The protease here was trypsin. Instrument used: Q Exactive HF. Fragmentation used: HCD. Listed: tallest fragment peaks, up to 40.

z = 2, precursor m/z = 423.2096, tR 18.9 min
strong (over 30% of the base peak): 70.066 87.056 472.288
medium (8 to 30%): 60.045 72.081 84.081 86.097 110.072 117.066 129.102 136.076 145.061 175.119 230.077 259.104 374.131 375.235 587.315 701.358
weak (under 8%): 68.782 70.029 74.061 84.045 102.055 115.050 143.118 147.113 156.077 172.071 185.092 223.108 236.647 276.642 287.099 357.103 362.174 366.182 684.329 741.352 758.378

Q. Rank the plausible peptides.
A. SGNDPSLR
Assignment confidence: 0.99
Close rivals: none close

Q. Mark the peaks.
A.
- 175.119: y1
- 375.235: y3
- 472.288: y4
- 236.647: y4^2
- 587.315: y5
- 701.358: y6
- 758.378: y7
- 145.061: b2
- 259.104: b3
- 374.131: b4
- 684.329: y6-NH3
- 741.352: y7-NH3
- 357.103: b4-NH3
- 60.045: a1
- 117.066: a2
- 172.071: int(GN)
- 185.092: int(PS)
- 230.077: int(ND)
- 287.099: int(GND)
- 70.066: imm P
- 86.097: imm L/I
- 87.056: imm N

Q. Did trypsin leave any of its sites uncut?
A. Missed cleavages: none.

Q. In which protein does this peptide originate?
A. Myosin-3 (myo-3, P12844), residues 294 to 301.